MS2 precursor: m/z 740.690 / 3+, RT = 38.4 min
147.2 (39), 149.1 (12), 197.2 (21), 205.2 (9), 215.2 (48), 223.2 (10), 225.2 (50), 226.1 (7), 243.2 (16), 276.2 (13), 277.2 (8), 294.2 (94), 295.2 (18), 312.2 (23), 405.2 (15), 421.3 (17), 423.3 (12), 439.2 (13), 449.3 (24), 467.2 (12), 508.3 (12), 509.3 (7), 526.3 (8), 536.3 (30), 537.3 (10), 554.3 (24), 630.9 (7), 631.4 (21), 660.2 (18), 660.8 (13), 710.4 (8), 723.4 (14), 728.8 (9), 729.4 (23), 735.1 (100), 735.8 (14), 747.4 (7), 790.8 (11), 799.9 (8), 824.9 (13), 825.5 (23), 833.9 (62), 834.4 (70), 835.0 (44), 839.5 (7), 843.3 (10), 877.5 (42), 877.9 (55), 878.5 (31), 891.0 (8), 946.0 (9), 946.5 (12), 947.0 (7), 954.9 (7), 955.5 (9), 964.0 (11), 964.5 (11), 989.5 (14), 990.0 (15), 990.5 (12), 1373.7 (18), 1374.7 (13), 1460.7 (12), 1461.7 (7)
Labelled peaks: 147.2 [y(1)+] | 215.2 [a(2)+] | 225.2 [b(2)-H2O+] | 243.2 [b(2)+] | 276.2 [y(2)-H2O+] | 294.2 [y(2)+] | 312.2 [b(3)-H2O+ or y(5)++] | 405.2 [y(3)-H2O+] | 423.3 [y(3)+] | 439.2 [a(4)+] | 449.3 [b(4)-H2O+] | 467.2 [b(4)+] | 508.3 [b(9)-H2O++] | 526.3 [a(5)+] | 536.3 [y(4)+] | 554.3 [b(5)+] | 660.2 [y(17)+++] | 710.4 [y(6)+] | 735.1 [precursor-H2O+++] | 824.9 [y(14)-H2O++] | 833.9 [y(14)++] | 839.5 [y(7)+] | 843.3 [b(15)++] | 877.5 [y(15)++] | 946.0 [y(16)++] | 954.9 [b(17)-H2O++] | 964.0 [b(17)++] | 989.5 [y(17)++]
Top hit: ELSHSPPRENSFESSLEFK [near certain]
Modified residues: none; Backbone bonds with an ion: 10 of 18; Protein: Serine/arginine repetitive matrix protein 2 (Srrm2, Q8BTI8); Taxon: Mus musculus; Precursor neutral mass: 2219.048 Da; Stretches of unproven order: E1-L2, P6-F12

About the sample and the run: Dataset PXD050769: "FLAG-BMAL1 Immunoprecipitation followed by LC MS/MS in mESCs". The sample derives from Mus musculus. The sample: strain: embryonic stem cells; material: nuclear extract; genotype: FLAG-BMAL1 expressing; treatment: anti-FLAG immunoprecipitation; extract: anti-FLAG pull-down, on-bead tryptic digest. Digestion was done with trypsin. The peptide ions were fragmented by HCD; the mass spectrometer was LTQ Orbitrap. Fragment tolerance: 0.5 m/z.